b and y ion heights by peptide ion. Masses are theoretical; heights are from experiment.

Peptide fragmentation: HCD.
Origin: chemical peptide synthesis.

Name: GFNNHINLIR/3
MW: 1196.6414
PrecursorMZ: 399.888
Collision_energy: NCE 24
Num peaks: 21
175.119 7 y1
201.147 1 y3^2
205.097 11 b2
258.169 1 y4^2
285.625 1 b5^2
288.203 6 y2
314.711 1 y5^2
319.140 1 b3
383.240 27 y6^2
401.287 6 y3
440.262 17 y7^2
455.730 1 b8^2
497.283 100 y8^2
515.330 21 y4
570.242 1 b5
570.817 2 y9^2
628.414 17 y5
683.326 1 b6
765.473 8 y6
797.369 1 b7
879.516 1 y7

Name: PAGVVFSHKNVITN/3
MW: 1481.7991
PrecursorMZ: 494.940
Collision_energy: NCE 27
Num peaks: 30
133.061 78 y1
169.097 28 b2
226.119 12 b3
234.108 100 y2
325.187 27 b4
347.193 5 y3
413.233 9 y7^2
424.255 20 b5
456.749 3 y8^2
462.259 5 b9^2
519.280 20 b10^2
530.283 5 y9^2
560.304 4 y5
568.814 69 b11^2
571.324 11 b6
579.817 6 y10^2
625.356 55 b12^2
629.351 1 y11^2
657.862 40 y12^2
658.356 25 b7
675.880 23 b13^2
688.399 5 y6
693.380 32 y13^2
795.415 2 b8
825.458 4 y7
912.490 5 y8
923.510 2 b9
1037.553 1 b10
1059.558 3 y9
1136.621 2 b11

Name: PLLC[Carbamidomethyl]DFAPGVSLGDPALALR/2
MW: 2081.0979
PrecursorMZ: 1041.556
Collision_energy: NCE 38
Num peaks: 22
175.119 9 y1
211.144 28 b2
288.203 2 y2
324.228 10 b3
359.240 3 y3
472.324 2 y4
484.259 5 b4
543.361 1 y5
599.286 9 b5
640.414 100 y6
746.354 1 b6
755.441 1 y7
812.462 3 y8
817.391 1 b7
925.547 1 y9
1012.579 5 y10
1111.647 1 y11
1168.668 2 y12
1265.721 23 y13
1336.758 4 y14
1483.827 2 y15
1598.854 1 y16

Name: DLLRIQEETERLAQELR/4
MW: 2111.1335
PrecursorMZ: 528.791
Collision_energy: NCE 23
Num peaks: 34
175.119 1 y1
229.118 12 b2
249.655 1 b4^2
288.203 1 y2
306.197 1 b5^2
342.202 1 b3
370.227 2 b6^2
372.544 1 y9^3
415.558 1 y10^3
417.246 1 y3
434.748 2 b7^2
443.267 1 y7^2
458.572 1 y11^3
498.303 1 b4
499.269 1 b8^2
499.607 1 b12^3
501.258 1 y12^3
507.788 2 y8^2
523.286 1 b13^3
538.953 1 y13^3
545.304 1 y4
549.793 1 b9^2
558.312 9 y9^2
590.987 11 y14^3
611.388 1 b5
622.833 7 y10^2
628.681 100 y15^3
666.376 1 y16^3
687.355 9 y11^2
739.446 1 b6
751.384 2 y12^2
784.426 1 b13^2
807.926 1 y13^2
868.489 1 b7

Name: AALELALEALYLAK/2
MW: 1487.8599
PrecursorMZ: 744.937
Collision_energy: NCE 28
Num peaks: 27
143.081 20 b2
147.113 17 y1
218.150 32 y2
256.166 80 b3
331.234 33 y3
385.208 100 b4
460.776 2 y8^2
494.297 44 y4
498.292 39 b5
552.837 2 y10^2
569.329 31 b6
607.381 14 y5
617.358 1 y11^2
673.900 1 y12^2
678.419 27 y6
682.413 7 b7
807.461 39 y7
811.456 5 b8
882.493 6 b9
920.545 50 y8
991.582 70 y9
995.577 3 b10
1104.666 41 y10
1158.641 1 b11
1233.709 20 y11
1271.725 1 b12
1346.793 2 y12

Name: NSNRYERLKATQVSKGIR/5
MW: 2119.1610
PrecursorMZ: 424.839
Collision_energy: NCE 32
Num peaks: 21
144.605 1 y2^2
173.116 3 y3^2
175.119 31 y1
202.082 2 b2
237.163 6 y4^2
263.164 4 y7^3
280.679 17 y5^2
288.203 13 y2
296.847 1 y8^3
330.214 14 y6^2
345.224 100 y3
394.243 6 y7^2
444.767 8 y8^2
473.319 34 y4
480.285 8 y9^2
495.967 3 y13^3
550.321 5 y14^3
560.352 67 y5
581.310 3 b9^2
659.420 15 y6
731.381 2 b12^2

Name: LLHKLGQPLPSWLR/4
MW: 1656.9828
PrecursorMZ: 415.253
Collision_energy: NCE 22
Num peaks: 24
144.605 1 y2^2
175.119 10 y1
227.175 13 b2
237.645 4 y3^2
264.169 3 b7^3
288.203 42 y2
296.520 13 b8^3
329.687 23 y5^2
334.215 3 b9^3
364.234 3 b3
395.577 2 b11^3
395.750 62 b7^2
444.277 100 b8^2
474.282 56 y3
477.945 2 y12^3
500.819 99 b9^2
515.640 1 y13^3
549.345 5 b10^2
561.314 36 y4
592.861 17 b11^2
605.413 1 b5
658.367 91 y5
685.901 1 b12^2
790.493 5 b7

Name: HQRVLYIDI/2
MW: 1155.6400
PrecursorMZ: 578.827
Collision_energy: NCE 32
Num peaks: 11
132.102 34 y1
247.129 26 y2
317.693 53 b5^2
399.224 100 b6^2
455.767 16 b7^2
513.280 89 b8^2
634.378 36 b5
797.442 83 b6
910.526 17 b7
1019.588 25 y8
1025.553 32 b8